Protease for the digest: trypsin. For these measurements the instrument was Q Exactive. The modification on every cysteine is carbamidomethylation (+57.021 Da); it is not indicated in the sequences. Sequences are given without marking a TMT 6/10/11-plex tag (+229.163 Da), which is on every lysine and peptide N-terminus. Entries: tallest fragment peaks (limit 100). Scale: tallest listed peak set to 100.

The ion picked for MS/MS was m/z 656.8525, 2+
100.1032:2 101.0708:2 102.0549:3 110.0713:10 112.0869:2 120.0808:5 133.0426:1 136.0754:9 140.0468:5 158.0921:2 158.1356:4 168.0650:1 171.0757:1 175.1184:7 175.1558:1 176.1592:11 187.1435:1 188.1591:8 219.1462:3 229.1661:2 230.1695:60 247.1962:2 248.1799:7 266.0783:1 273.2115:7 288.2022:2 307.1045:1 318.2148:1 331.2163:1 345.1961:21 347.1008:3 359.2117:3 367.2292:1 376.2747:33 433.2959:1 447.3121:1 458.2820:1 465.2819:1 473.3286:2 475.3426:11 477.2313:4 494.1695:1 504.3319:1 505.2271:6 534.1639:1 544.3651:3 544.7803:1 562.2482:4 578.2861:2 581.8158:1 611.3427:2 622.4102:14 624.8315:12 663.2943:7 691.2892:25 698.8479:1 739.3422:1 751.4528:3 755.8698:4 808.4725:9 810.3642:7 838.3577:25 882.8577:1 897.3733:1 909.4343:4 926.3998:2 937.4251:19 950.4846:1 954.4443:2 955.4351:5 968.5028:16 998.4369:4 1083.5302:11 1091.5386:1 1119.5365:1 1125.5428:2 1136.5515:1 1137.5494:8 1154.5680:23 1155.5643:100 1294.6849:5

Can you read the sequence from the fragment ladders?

The precursor at m/z 656.8525 with charge 2+ has a neutral mass of 1311.690 Da.

y ladder, starting at 19.018 for water plus a proton, read from the C-terminus:
y1 376.2747: +357.2569 = K(+229.16)
y2 475.3426: +99.0679 = V
y3 622.4102: +147.0676 = F
y4 751.4528: +129.0426 = E
y5 808.4725: +57.0197 = G
y6 968.5028: +160.0303 = C(+57.02)
Taking the last y ion from MH+ leaves 344.19 = D with the terminal +229.16

The b series is read from the N-terminus and starts from a proton (1.007):
b1 345.1961: +344.1888 = D with the terminal +229.16
b2 505.2271: +160.0310 = C(+57.02)
b3 562.2482: +57.0211 = G
b4 691.2892: +129.0410 = E
b5 838.3577: +147.0685 = F
b6 937.4251: +99.0674 = V
Final b -> MH+ less water: 357.26 = K(+229.16)

The peptide that matches is DCGEFVK, with a calculated mass of 1311.690 Da.

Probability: 0.99
Fragment matches: Imm-E (102.0549); Imm-F (120.0808); Imm-C(cam) (133.0426); tag ion (230.1695); b1 (345.1961); internal CGE (347.1008); y4-H2O 2+ (367.2292); y1 (376.2747); y2 (475.3426); a2 (477.2313); internal CGEF (494.1695); b2 (505.2271); b3 (562.2482); y3 (622.4102); a4 (663.2943); b4 (691.2892); y4 (751.4528); y5 (808.4725); a5 (810.3642); b5 (838.3577); a6 (909.4343); b6 (937.4251); y6-H2O (950.4846); y6 (968.5028)